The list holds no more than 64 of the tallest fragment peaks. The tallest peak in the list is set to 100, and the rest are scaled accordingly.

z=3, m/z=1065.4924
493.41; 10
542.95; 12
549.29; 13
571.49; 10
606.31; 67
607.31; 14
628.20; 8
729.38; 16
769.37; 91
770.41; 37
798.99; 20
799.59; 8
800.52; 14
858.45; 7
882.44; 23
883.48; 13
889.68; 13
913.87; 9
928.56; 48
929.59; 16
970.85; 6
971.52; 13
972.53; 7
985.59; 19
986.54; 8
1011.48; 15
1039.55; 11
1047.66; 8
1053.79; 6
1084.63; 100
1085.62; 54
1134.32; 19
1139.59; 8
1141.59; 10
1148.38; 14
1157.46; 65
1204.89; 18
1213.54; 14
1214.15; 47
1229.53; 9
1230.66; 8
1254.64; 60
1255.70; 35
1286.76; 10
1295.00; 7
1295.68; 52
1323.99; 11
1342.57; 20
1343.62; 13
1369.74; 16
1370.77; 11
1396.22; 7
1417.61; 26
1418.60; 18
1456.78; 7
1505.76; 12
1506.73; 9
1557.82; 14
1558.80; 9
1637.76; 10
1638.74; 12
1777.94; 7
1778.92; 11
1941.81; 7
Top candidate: [+229.1629]-AALDEAQGVGLDSTGYYDQEIYGGSDS[+27.9949]R
Certainty: about even
Also possible: [+229.1629]-AALDEAQGVGLDSTGYYDQEIYGGS[+27.9949]DSR (about even)
The peaks do not settle the modification site.
Protein: Splicing factor 3B subunit 1 (SF3B1, O75533)
Organism: Homo sapiens
Observed mass: 3193.455 Da
Fragment matches, taking the likeliest candidate: 1084.63 b9, 769.37 y7, 606.31 y6, 1157.46 b20++, 1254.64 y11 or b11, 1085.62 b9 isotope, 928.56 b7, 770.41 y7 isotope, 1417.61 y12, 882.44 y8, 798.99 b15-H2O++, 1134.32 y21++, 985.59 b8, 1418.60 y12 isotope, 1204.89 b21-H2O++, 729.38 b5, 1369.74 b12, 929.59 b7 isotope, 1011.48 y9, 607.31 y6 isotope, 1213.54 b21++, 800.52 b6, 1557.82 b14, 549.29 y5, 889.68 b16++, 883.48 y8 isotope, 1638.74 y14 isotope, 542.95 b9++, 1323.99 b23++, 1370.77 b12 isotope, 1637.76 y14, 571.49 b10++, 493.41 b8++, 1141.59 b10, 913.87 y16++, 1558.80 b14 isotope, 986.54 b8 isotope, 1139.59 y10, 1777.94 b16, 1295.00 b22++, 1456.78 b13

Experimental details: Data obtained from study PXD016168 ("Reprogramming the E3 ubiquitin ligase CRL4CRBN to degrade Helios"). Source species: Homo sapiens. The sample: run type: fraction series; strain: Jurkat; material: cells; health: T-cell acute lymphoblastic leukemia cell line; time: 4 hours; tmt channels: vehicle (DMSO) x3, ALV1 1 µM, ALV2 1 µM; fraction: 8. Proteolytic enzyme: trypsin. The instrument in this experiment was Orbitrap Fusion Lumos; ions were fragmented by CID. Fragments were measured at unit resolution, so match them within 0.5 m/z.